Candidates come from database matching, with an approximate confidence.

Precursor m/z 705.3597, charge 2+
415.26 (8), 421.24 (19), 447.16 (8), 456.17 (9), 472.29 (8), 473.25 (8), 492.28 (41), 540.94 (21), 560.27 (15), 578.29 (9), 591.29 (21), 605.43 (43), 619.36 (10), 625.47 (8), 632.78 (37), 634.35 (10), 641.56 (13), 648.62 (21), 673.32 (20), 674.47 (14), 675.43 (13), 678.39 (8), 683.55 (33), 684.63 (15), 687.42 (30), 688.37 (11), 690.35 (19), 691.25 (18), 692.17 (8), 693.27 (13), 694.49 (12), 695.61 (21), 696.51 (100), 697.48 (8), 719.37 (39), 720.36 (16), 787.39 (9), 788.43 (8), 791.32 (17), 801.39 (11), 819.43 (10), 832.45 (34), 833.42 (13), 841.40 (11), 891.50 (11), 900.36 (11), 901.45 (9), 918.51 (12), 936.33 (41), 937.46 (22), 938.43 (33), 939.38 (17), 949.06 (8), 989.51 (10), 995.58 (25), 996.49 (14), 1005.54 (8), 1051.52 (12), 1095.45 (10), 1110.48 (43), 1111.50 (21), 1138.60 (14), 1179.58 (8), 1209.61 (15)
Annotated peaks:
  421.24 y3 +MDR
  492.28 y4 +A
  605.43 y5 +I
  719.37 y6 +N
  832.45 y7 +L
  995.58 y8 +Y
  1110.48 y9 +D
  1209.61 y10 +V
  415.26 b4
  578.29 b5 +Y
  918.51 b8 +LNI
  989.51 b9 +A
  560.27 b5-H2O
  673.32 b6-H2O
  787.39 b7-H2O
  696.51 prec-H2O++
  720.36 y6 M+1
  833.42 y7 M+1
  996.49 y8 M+1
  1111.50 y9 M+1
Rank 1: ISVDYLNIAMDR
Posterior probability: 99%
Runners-up: none in contention
PTMs: none
Monoisotopic mass: 1408.7021 Da
Explained intensity: 44%
Backbone bonds with an ion: 8 of 11
Protein: Enoyl reductase (ER) domain-containing protein (KP509_21G021600, A0A8T2S9B9)
Position in protein: 322-333
Neutral mass: 1408.705 Da
Stretches of unproven order: I1-S2, M10-R12

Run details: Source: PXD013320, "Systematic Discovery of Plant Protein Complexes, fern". Species of origin: Ceratopteris richardii. Conditions of this sample: run type: fraction series; material: frond extract; extract: native extract, size exclusion chromatography. Cleavage enzyme: trypsin. Spectra were acquired on Orbitrap Fusion. The fragment scans are low resolution (about ±0.5 m/z).